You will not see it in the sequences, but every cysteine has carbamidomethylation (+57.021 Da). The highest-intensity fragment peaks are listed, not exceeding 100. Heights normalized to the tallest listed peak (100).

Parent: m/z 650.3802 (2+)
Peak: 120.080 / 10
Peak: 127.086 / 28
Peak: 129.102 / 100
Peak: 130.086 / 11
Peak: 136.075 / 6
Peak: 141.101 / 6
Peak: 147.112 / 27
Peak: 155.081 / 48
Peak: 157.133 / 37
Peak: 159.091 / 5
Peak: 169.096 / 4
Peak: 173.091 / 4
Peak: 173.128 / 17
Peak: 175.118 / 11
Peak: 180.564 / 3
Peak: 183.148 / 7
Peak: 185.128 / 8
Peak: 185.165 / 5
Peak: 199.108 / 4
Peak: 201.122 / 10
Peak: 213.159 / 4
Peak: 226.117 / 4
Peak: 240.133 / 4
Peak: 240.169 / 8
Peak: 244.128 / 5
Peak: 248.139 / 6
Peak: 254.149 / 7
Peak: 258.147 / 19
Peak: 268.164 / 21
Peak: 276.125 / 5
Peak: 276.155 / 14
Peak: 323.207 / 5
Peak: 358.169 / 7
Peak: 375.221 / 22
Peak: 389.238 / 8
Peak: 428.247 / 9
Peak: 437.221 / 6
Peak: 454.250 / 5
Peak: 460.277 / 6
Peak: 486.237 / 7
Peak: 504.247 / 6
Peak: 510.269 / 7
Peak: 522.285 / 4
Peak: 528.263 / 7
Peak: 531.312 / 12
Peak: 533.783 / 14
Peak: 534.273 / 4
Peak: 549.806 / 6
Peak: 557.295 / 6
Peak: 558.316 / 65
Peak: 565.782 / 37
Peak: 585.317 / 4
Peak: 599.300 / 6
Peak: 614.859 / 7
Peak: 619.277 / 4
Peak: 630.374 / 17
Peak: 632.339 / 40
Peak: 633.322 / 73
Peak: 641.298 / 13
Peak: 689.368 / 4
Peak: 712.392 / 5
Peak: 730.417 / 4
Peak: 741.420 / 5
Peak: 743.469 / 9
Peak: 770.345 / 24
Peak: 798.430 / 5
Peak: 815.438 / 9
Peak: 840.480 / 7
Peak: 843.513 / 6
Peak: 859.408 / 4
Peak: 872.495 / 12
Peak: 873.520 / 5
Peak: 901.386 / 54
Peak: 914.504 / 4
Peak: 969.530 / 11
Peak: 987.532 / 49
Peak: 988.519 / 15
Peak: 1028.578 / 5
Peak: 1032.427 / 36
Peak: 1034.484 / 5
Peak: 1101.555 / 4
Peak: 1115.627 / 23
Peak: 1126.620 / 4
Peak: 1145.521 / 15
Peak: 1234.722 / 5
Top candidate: AIKDEIVAALEK
Assignment confidence: firm, 99%
Formula: C58H102N14O19; Theoretical neutral mass: 1298.7446 Da; Error: +1.0 ppm; Share of listed intensity explained: 38%; Cleavages seen: 11 of 11; Protein match: Laminin-like protein lam-2 (lam-2, Q18823); Residues: 1116-1127; Species: Caenorhabditis elegans
Fragment annotation: y1-H2O (129.102); y1-NH3 (130.086); y1 (147.112); a2 (157.133); b2 (185.128); y2-H2O (258.147); y2 (276.155); y3 (389.238); b4 (428.247); y4 (460.277); y5 (531.312); y10-NH3^2+ (549.806); b5 (557.295); y10^2+ (558.316); y11^2+ (614.859); y6 (630.374); y7 (743.469); b8 (840.480); y9-H2O (969.530); y9 (987.532); y10 (1115.627)

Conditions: Source organism: Caenorhabditis elegans. Conditions of this sample: material: embryos; treatment: heat stress (26 °C); extract: GFP-Trap immunoprecipitation. Cleavage enzyme: trypsin. Spectra were acquired by HCD fragmentation; the instrument was Orbitrap Exploris 480.